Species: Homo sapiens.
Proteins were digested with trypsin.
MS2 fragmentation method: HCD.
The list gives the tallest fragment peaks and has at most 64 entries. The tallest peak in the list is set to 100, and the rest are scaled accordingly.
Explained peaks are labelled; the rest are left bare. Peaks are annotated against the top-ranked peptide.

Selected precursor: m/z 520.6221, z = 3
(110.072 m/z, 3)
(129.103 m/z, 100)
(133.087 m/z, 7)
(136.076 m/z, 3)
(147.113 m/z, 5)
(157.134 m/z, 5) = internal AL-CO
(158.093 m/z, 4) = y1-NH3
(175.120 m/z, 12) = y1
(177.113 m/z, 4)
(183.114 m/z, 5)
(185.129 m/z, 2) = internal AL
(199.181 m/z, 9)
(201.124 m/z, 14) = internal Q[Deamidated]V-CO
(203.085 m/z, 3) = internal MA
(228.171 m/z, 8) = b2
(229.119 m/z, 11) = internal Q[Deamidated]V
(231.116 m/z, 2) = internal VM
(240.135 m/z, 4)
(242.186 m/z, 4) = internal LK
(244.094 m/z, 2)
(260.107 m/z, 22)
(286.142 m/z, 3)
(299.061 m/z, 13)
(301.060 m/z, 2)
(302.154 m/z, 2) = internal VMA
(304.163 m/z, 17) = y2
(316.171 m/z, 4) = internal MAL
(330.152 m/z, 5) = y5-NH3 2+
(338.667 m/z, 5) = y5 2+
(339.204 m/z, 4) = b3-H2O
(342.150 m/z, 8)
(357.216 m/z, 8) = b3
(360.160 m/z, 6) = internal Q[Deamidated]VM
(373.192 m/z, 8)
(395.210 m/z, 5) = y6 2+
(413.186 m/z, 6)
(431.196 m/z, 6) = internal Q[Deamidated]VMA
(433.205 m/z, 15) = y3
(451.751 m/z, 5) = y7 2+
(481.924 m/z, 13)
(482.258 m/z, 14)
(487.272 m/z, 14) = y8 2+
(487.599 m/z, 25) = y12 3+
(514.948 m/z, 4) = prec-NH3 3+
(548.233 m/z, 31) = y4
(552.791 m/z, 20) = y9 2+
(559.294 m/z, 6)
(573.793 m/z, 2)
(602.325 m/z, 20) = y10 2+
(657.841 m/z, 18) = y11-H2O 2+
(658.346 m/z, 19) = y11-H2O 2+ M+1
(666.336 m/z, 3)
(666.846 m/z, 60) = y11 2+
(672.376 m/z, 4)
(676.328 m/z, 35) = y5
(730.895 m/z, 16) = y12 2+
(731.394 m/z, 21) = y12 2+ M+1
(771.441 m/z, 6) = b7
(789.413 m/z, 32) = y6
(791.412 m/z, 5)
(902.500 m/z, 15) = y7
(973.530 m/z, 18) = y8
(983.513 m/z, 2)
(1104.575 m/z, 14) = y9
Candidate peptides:
- VKQ[Deamidated]VMALLKDEER - firm, 99%
Modified residues: deamidation on Q3; Formula: C67H118N18O22S; Mass error: +3.6 ppm; Bonds covered: 12 of 12; Protein: Epsin-3 (EPN3, Q9H201); Residues: 127-139; Organism: Homo sapiens; Observed mass: 1558.844 Da